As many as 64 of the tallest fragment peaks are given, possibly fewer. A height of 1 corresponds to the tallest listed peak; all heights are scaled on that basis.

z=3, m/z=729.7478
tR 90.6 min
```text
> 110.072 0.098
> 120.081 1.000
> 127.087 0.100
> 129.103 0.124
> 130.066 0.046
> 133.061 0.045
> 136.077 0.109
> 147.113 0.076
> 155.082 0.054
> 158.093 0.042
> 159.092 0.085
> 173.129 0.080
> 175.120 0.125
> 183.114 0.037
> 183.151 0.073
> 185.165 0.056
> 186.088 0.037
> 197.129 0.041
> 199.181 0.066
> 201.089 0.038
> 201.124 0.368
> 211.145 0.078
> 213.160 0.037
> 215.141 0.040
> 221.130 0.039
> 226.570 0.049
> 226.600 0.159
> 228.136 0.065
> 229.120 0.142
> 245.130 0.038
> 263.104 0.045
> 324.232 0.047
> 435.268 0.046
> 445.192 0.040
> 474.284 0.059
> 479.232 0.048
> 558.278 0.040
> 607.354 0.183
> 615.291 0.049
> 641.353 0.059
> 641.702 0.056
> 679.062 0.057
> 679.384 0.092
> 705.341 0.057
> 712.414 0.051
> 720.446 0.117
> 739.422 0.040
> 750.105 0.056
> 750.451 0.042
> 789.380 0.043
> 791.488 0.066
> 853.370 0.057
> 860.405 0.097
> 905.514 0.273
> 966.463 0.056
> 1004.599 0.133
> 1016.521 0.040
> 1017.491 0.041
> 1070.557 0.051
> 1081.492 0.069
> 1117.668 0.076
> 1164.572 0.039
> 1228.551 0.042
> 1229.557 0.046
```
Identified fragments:
120.081 → F immonium
201.124 → b2
905.514 → y8
607.354 → y5
1004.599 → y9
175.120 → y1
720.446 → y6
860.405 → b8
173.129 → a2
211.145 → PL internal
1117.668 → y10
183.151 → PL-CO internal
791.488 → y7
185.165 → LV-CO internal
1070.557 → b10
324.232 → PLL internal
158.093 → y1-NH3
445.192 → b4
558.278 → b5
186.088 → NA internal
213.160 → LV internal
183.114 → b2-H2O
Best match: LSDELSSQPLLVNAISFVVR
Match confidence: very likely, 90%
Lower-ranked matches: n/a
Modifications: none; Monoisotopic mass: 2186.1947 Da; Backbone bonds with an ion: 11 of 19; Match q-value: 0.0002

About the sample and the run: The biological source of the sample is Arabidopsis thaliana. Sample conditions: strain: Col-0; genotype: wild type; treatment: 15N metabolic labelling. The protease used was trypsin. The mass spectrometer used was Orbitrap Exploris 240, with HCD as the fragmentation method.